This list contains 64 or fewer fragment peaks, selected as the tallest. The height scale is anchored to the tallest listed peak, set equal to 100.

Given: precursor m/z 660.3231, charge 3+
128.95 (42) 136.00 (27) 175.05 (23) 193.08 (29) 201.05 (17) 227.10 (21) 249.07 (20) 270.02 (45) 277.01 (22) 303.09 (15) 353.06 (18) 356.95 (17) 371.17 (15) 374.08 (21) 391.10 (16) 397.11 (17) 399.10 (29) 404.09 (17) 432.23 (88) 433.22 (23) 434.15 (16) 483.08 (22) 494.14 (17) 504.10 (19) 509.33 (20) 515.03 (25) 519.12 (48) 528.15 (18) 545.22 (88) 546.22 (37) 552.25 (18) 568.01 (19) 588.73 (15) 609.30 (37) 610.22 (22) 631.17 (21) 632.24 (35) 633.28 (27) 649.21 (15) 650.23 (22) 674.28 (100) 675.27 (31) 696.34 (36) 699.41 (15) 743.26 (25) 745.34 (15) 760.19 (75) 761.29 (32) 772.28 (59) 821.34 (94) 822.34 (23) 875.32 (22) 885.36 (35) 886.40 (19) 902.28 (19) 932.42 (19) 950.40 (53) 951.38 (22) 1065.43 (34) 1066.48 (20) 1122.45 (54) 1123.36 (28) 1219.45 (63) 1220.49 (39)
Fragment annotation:
128.95 b2(2+)
175.05 y1
404.09 b3
432.23 y4
433.22 y4 isotope
515.03 b9(2+)
519.12 b4
545.22 y5
546.22 y5 isotope
632.24 b5
674.28 y6
675.27 y6 isotope
743.26 b6-17
760.19 b6
761.29 b6 isotope
821.34 y7
822.34 y7 isotope
932.42 y8-18
950.40 y8
951.38 y8 isotope
1065.43 y9
1066.48 y9 isotope
1122.45 y10
1123.36 y10 isotope
1219.45 y11
1220.49 y11 isotope
Sequence: KQM(ox)DLQPGDEFEISLGR
Confidence: 99%
Other contenders: n/a
PTMs: oxidation on M3 | Molecular formula: C84H135N23O30S | Calculated mass: 1977.9466 Da | Error: +0.4 ppm | Matched intensity: 57% | Backbone bonds with an ion: 13 of 16 | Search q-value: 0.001 | Source protein: Transcriptional regulator AbrB (Tery_1859, Q114F9) | Taxon: Trichodesmium erythraeum | Observed mass: 1977.947 Da | Stretches of unproven order: K1-Q2, S14-G16

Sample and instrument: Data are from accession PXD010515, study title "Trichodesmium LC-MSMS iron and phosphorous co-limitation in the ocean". Material from Trichodesmium erythraeum IMS101 was analysed. Experimental condition: strain: IMS101. Peptides were produced with trypsin as the protease. Instrument: Orbitrap Fusion. Fragment tolerance: 0.5 m/z.